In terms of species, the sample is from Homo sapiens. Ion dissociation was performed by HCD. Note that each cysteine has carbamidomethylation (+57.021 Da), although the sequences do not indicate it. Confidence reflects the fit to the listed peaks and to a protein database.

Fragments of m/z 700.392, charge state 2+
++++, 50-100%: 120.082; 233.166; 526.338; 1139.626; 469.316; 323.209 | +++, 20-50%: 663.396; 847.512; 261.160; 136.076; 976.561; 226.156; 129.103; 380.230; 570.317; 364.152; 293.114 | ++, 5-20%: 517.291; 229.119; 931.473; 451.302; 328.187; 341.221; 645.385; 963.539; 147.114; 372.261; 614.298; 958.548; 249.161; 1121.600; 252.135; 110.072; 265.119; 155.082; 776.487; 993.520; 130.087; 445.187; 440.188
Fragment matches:
- y1, 147.114
- y3, 372.261
- y4, 469.316
- y5, 526.338
- y6, 663.396
- y7, 776.487
- y8, 847.512
- y9, 976.561
- y10, 1139.626
- y10 2+, 570.317
- b2, 261.160
- b8, 931.473
- y1-H2O, 129.103
- y1-NH3, 130.087
- y4-H2O, 451.302
- y7-NH3 2+, 380.230
- y9-H2O, 958.548
- a2, 233.166
- int GP, 155.082
- int PK, 226.156
- int GPP, 252.135
- int YE-CO, 265.119
- int YE, 293.114
- int PPK, 323.209
- int YEA, 364.152
- imm H, 110.072
- imm F, 120.082
- imm Y, 136.076
Ranking:
  FLYEALHGPPKK: high, 99%
Modifications: none
Calculated monoisotopic mass: 1398.7660 Da
Share of listed intensity explained: 89%
From protein: Adenylosuccinate synthetase isozyme 2 (ADSS2, P30520)
Protein positions: 237-248
Organism: Homo sapiens
Residues whose order the peaks leave open: F1-L2, P10-K11